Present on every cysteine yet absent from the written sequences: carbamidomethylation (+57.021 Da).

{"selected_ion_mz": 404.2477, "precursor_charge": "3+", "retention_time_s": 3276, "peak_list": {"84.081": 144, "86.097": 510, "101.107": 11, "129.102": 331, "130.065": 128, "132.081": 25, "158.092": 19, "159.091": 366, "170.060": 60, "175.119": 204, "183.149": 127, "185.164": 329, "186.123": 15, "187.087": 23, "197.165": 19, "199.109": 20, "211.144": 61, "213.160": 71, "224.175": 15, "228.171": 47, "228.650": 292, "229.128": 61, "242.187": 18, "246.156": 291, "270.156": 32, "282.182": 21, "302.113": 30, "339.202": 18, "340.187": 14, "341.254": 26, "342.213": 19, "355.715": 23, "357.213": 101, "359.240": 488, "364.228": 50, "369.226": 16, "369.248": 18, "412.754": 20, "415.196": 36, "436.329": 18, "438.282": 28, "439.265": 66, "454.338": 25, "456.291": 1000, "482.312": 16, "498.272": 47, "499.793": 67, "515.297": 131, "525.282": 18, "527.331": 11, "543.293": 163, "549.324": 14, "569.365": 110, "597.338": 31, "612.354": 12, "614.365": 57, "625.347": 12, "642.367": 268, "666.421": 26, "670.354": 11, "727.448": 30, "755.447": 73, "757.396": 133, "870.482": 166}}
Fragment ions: {"84.081": "immonium K-NH3", "86.097": "immonium L/I", "101.107": "immonium K", "158.092": "y1-NH3", "159.091": "immonium W", "175.119": "y1", "183.149": "int PI-CO", "185.164": "a2", "211.144": "int PI", "213.160": "b2", "228.171": "int VK", "228.650": "y4++", "229.128": "y2-NH3", "242.187": "int KL", "246.156": "y2", "282.182": "int PIA", "302.113": "int DW", "341.254": "b3", "342.213": "y3-NH3", "357.213": "int KLD", "359.240": "y3", "415.196": "int LDW", "436.329": "b4-H2O", "438.282": "y4-H2O", "439.265": "y4-NH3", "454.338": "b4", "456.291": "y4", "499.793": "y8++", "543.293": "int KLDW", "549.324": "y9++", "569.365": "b5", "625.347": "y5-NH3", "642.367": "y5", "727.448": "a6", "755.447": "b6", "757.396": "y6", "870.482": "y7"}
Rank 1: LVKLDWPIAR 0.99
Chemical formula: C58H95N15O13
Calculated mass: 1209.7234 Da
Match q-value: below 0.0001
Species: Sordaria macrospora

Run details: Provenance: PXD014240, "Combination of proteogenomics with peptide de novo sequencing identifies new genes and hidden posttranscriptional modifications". Sample source (organism): Sordaria macrospora. Recorded for this sample: strain: R19027 (wild type); genotype: wild type; genome: PRJNA391581; material: mycelium; time: 7 days; medium: BMM liquid medium; method: trypsin digestion, pH 8. Enzyme used for proteolysis: trypsin.